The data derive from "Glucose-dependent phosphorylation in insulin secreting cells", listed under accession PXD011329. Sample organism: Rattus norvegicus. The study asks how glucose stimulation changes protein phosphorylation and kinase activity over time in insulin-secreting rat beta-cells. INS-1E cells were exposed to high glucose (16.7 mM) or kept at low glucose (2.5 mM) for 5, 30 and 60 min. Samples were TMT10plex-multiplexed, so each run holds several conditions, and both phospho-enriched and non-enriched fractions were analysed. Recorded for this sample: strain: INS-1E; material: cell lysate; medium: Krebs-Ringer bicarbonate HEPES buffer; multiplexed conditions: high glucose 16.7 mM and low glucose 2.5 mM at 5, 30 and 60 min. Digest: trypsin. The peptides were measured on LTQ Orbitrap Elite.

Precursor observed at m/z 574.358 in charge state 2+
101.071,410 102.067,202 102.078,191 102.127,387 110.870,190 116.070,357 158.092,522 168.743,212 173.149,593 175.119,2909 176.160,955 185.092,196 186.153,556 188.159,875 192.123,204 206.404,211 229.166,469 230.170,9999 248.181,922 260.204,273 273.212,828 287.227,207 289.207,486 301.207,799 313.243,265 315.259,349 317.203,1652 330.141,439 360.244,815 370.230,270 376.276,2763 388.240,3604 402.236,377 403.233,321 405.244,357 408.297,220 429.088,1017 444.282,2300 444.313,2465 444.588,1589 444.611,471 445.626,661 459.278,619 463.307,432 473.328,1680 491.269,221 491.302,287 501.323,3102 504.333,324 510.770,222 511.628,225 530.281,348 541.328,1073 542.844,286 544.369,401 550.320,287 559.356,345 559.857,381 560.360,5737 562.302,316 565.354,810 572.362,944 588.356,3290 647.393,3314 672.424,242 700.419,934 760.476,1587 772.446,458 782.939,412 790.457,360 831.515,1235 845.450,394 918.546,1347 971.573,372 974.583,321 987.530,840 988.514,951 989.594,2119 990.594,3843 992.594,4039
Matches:
#1 [TMT6plex]-SALSPSK[TMT6plex] 0.99
Calculated monoisotopic mass: 1146.7014 Da; Share of listed intensity explained: 47%; Backbone bonds with an ion: 6 of 6; Measured neutral mass: 1146.701 Da; Order not shown by the fragments: none
Ion assignments:
- whole tag, 230.170
- a1, 289.207
- b1, 317.203
- a2, 360.244
- b2-H2O, 370.230
- y1, 376.276
- b2, 388.240
- y2, 463.307
- a3, 473.328
- b3, 501.323
- y3, 560.360
- parent-H2O++, 565.354
- b4, 588.356
- y4, 647.393
- y5, 760.476
- b6, 772.446
- y6, 831.515